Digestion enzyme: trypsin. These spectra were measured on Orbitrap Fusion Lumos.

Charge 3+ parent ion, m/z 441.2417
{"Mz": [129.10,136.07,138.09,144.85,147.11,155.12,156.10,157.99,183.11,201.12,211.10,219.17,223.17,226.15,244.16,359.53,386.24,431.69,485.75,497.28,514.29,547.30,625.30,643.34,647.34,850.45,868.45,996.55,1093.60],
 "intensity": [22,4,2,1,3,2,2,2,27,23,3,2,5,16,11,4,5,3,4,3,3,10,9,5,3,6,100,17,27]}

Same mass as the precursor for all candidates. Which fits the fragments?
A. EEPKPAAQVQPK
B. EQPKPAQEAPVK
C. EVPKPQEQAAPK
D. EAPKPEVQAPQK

The answer is C.

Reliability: firm, 99%
Interpreted peaks:
868.45  y8
1093.60  y10
201.12  a2
129.10  y1-H2O
996.55  y9
226.15  y2-H2O
244.16  y2
547.30  y10++
850.45  y8-H2O
643.34  y6
386.24  y4
211.10  b2-H2O
514.29  y5
147.11  y1